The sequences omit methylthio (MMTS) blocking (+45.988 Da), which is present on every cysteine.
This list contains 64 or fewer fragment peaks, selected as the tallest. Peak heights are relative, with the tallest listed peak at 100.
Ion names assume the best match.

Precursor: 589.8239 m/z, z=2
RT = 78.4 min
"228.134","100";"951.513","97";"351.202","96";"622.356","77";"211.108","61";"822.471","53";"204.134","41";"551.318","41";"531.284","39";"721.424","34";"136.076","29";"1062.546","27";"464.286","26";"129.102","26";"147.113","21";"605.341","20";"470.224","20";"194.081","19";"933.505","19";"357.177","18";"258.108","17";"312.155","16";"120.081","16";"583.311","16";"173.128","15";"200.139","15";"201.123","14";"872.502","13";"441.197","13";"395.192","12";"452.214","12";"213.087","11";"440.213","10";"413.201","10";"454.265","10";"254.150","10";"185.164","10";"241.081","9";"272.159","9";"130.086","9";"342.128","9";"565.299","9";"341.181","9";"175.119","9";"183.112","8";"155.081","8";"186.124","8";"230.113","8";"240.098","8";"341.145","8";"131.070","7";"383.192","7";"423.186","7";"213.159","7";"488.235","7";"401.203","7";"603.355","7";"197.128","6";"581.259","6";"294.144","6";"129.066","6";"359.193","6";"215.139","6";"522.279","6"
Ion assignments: 147.113 -> y_1, 204.134 -> y_2, 351.202 -> y_3, 464.286 -> y_4, 551.318 -> y_5, 622.356 -> y_6, 721.424 -> y_7, 822.471 -> y_8, 951.513 -> y_9, 228.134 -> b_2, 357.177 -> b_3, 129.102 -> y_1-H2O, 130.086 -> y_1-NH3, 186.124 -> y_2-H2O, 933.505 -> y_9-H2O, 1062.546 -> y_10-NH3, 531.284 -> y_10-H2O++, 211.108 -> b_2-NH3, 440.213 -> b_4-H2O, 441.197 -> b_4-NH3, 200.139 -> a_2, 173.128 -> internal-TV-CO, 183.112 -> internal-TV-H2O, 201.123 -> internal-TV, 230.113 -> internal-QE-CO, 240.098 -> internal-QE-H2O, 254.150 -> internal-TVA-H2O, 258.108 -> internal-QE, 272.159 -> internal-TVA, 359.193 -> internal-TVAS, 401.203 -> internal-ETVA, 120.081 -> Imm-F
Proposed peptides: {"VQETVASIFGK": "99%"}
Modifications: none; Elemental formula: C53H87N13O17; Matched intensity: 74%; Backbone bonds with an ion: 9 of 10; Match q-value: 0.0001; Measured neutral mass: 1177.633 Da; Stretches of unproven order: V1-Q2

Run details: The sample was sourced from Marchantia polymorpha. Protease: trypsin. Spectra were acquired by HCD fragmentation; the instrument was Orbitrap Exploris 480.